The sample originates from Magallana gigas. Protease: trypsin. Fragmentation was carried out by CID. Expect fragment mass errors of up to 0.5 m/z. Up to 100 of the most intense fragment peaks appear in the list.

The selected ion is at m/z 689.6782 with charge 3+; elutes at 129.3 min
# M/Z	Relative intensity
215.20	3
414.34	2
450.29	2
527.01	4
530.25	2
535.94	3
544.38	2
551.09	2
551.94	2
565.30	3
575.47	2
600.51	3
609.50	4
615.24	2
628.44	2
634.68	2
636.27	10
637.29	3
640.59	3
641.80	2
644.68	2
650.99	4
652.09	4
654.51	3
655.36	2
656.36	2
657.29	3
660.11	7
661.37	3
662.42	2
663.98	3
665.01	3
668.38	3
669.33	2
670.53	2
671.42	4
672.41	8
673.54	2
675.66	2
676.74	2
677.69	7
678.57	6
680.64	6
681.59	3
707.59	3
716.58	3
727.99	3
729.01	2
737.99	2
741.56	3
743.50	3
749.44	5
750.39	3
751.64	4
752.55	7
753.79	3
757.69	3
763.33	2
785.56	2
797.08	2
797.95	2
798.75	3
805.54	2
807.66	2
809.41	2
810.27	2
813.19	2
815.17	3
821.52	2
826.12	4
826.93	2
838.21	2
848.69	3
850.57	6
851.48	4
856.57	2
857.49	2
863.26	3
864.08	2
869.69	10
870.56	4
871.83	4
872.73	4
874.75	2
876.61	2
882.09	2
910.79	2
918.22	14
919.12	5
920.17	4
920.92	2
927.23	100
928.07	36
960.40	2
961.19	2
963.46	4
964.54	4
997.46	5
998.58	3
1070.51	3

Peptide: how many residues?
Number of residues: 18.

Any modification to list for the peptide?
Negative.

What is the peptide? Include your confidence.
TLDSFQHLQFTLADMATK
Confidence: confident

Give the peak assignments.
b2	215.20
y4	450.29
y5	565.30
y6	636.27
y6 isotope	637.29
y7	749.44
y7 isotope	750.39
y8	850.57
y15(2+)	869.69
y16-H2O(2+)	918.22
y16(2+)	927.23
y9	997.46
y9 isotope	998.58
b9	1070.51

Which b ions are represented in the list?
b2 and b9.